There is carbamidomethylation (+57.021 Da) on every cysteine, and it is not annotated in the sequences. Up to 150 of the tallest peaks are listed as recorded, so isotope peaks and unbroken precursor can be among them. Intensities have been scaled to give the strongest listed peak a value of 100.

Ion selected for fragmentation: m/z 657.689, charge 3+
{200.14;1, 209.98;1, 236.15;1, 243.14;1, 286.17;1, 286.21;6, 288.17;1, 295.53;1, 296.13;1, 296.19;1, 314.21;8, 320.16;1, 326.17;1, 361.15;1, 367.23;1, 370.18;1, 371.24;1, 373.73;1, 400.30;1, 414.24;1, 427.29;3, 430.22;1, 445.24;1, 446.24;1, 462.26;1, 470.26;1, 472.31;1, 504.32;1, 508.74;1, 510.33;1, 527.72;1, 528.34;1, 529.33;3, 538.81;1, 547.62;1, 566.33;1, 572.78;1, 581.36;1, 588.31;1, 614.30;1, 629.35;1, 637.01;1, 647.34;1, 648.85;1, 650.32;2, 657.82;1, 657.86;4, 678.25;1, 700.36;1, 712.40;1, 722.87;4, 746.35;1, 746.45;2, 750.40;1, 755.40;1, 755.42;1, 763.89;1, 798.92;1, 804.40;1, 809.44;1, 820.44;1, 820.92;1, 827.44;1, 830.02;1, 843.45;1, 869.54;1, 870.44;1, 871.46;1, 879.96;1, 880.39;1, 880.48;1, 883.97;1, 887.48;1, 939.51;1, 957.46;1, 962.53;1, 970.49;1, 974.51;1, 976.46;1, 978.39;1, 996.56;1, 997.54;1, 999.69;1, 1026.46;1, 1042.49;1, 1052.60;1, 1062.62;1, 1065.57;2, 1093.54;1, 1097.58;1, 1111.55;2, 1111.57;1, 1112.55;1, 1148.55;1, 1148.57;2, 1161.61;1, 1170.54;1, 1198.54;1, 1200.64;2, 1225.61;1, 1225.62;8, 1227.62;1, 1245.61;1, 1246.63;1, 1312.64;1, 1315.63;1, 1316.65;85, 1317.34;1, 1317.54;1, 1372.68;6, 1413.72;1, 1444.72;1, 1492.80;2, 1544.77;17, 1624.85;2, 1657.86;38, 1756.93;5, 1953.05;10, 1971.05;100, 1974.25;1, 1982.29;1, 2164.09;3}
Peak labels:
mz,ion
462.26,y4
288.17,y5 2+ +L
712.40,y6 +H
1111.57,y10
1225.62,y11 +N
1372.68,y12 +F
1544.77,y14 +TA
1657.86,y15 +I
1756.93,y16 +V
314.21,b2 +K[+86.0368]V
427.29,b3 +I
528.34,b4 +T
746.45,b6 +AF
373.73,b6 2+
755.40,b13 2+
1624.85,b14 +D
763.89,y14-H2O 2+
820.92,y15-NH3 2+
870.44,y16-NH3 2+
296.19,b2-H2O
510.33,b4-H2O
581.36,b5-H2O
843.45,b7-NH3
1492.80,b13-NH3
804.40,b14-NH3 2+
286.21,a2
1971.05,precursor
286.17,int. ITA
320.16,int. TAF
Plausible peptides:
1) K[+86.0368]VITAFNDGLNHLDSLK (fairly high)
Theoretical neutral mass: 1970.0473 Da
Intensity explained: 55%
Bonds covered: 11 of 16
Order not shown by the fragments: D8-N11, S15-K17

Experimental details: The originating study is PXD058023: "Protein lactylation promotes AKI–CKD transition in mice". The sample originates from Mus musculus. Sample conditions: material: kidney. Protein cleavage by trypsin. Measurements were performed with timsTOF Pro as the instrument. Fragment peaks have been charge-reduced to 1+ wherever their charge could be determined.